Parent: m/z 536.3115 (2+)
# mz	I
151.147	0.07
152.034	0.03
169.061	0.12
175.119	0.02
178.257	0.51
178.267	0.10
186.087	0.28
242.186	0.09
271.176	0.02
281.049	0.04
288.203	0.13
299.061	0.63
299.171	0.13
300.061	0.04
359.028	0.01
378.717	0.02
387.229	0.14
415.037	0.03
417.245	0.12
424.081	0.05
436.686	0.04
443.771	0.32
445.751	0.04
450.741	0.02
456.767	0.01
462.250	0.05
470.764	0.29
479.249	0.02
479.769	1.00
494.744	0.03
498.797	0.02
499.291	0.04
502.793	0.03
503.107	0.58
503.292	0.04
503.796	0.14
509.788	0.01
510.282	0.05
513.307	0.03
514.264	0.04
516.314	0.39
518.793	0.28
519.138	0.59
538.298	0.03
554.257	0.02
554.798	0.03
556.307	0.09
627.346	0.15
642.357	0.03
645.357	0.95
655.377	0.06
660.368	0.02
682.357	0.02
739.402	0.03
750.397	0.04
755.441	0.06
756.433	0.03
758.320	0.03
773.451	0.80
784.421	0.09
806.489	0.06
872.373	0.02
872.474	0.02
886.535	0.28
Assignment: GQIKEVERI
Estimated probability: 99%
Chemical formula: C46H82N14O15
Precursor error: +0.0 ppm
Backbone bonds with an ion: 7 of 8
Neutral mass: 1070.608 Da
Matched peaks:
  645.357 y5
  773.451 y6
  516.314 y4
  443.771 y7++
  470.764 b8++
  186.087 b2
  886.535 y7
  627.346 y5-H2O
  387.229 y6++
  288.203 y2
  299.171 b3
  417.245 y3
  169.061 b2-NH3
  556.307 b5
  242.186 internal IK
  784.421 b7
  755.441 y6-H2O
  655.377 b6
  462.250 b8-NH3++
  499.291 y4-NH3
  514.264 internal EVER
  538.298 b5-H2O
  378.717 y6-NH3++
  271.176 a3
  498.797 y8-H2O++

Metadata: The origin of the sample is Homo sapiens. The peptides were analyzed without enzymatic digestion. MS/MS on Orbitrap Fusion Lumos, fragmentation by CID.